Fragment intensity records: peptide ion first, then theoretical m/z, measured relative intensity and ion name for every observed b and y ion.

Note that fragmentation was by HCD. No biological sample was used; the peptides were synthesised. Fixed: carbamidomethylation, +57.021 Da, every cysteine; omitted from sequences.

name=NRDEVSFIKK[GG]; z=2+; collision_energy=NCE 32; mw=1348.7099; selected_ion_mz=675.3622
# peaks
261.16 ... 929 = y1; 386.18 ... 50 = b3; 389.25 ... 799 = y2; 418.26 ... 50 = y6²⁺; 502.33 ... 90 = y3
515.22 ... 100 = b4; 614.29 ... 170 = b5; 618.34 ... 210 = y9²⁺; 701.32 ... 200 = b6; 736.44 ... 100 = y5
848.39 ... 649 = b7; 961.47 ... 999 = b8; 1089.57 ... 849 = b9

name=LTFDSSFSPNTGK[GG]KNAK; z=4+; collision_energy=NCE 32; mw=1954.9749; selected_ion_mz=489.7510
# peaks
147.11 ... 60 = y1; 215.14 ... 110 = b2; 218.15 ... 40 = y2; 332.19 ... 50 = y3; 357.87 ... 110 = y9³⁺
386.88 ... 20 = y10³⁺; 430.75 ... 60 = y7²⁺; 460.29 ... 50 = y4; 477.23 ... 70 = b4; 487.77 ... 140 = y8²⁺
536.30 ... 999 = y9²⁺; 564.27 ... 30 = b5; 579.81 ... 539 = y10²⁺; 651.30 ... 30 = b6; 653.35 ... 110 = y11²⁺
696.87 ... 50 = y12²⁺; 702.43 ... 20 = y5; 740.38 ... 60 = y13²⁺; 759.45 ... 90 = y6; 797.89 ... 40 = y14²⁺
860.49 ... 130 = y7; 974.54 ... 80 = y8; 1071.59 ... 70 = y9; 1158.62 ... 20 = y10

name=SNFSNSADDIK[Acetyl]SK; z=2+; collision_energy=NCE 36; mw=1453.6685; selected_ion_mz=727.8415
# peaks
147.11 ... 50 = y1; 202.08 ... 999 = b2; 234.14 ... 190 = y2; 349.15 ... 180 = b3; 404.25 ... 619 = y3
436.18 ... 40 = b4; 517.33 ... 250 = y4; 632.36 ... 190 = y5; 747.39 ... 240 = y6; 818.43 ... 250 = y7
905.46 ... 290 = y8; 1019.50 ... 210 = y9; 1106.53 ... 310 = y10; 1253.60 ... 60 = y11